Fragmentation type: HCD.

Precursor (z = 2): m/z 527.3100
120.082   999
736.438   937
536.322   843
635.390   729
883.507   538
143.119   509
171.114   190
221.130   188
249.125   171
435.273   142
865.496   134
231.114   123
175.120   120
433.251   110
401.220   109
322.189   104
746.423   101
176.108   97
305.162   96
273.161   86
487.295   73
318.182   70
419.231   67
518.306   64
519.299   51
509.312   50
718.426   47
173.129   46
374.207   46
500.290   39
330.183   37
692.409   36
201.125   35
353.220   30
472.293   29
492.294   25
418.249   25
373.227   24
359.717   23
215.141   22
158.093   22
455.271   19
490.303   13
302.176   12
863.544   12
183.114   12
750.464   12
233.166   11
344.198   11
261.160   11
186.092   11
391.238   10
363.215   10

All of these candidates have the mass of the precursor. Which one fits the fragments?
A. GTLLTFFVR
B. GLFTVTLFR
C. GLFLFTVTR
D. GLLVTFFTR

Final answer: B, GLFTVTLFR. Matched b and y ions stand at 1 for A, 10 for B, 5 for C and 3 for D.

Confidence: 99%
Ion assignments: y1 175.120; y2 322.189; y3 435.273; y4 536.322; y5 635.390; y6 736.438; y7 883.507; b2 171.114; b3 318.182; b4 419.231; y1-NH3 158.093; y2-NH3 305.162; y3-NH3 418.249; y4-NH3 519.299; y6-H2O 718.426; y6-H2O^2+ 359.717; y7-H2O 865.496; y7-H2O^2+ 433.251; b4-H2O 401.220; b5-H2O 500.290; a2 143.119; a4 391.238; TV-CO internal 173.129; TV-H2O internal 183.114; TV internal 201.125; TL internal 215.141; FT-CO internal 221.130; FT-H2O internal 231.114; LF-CO internal 233.166; FT internal 249.125; LF internal 261.160; imm(F) 120.082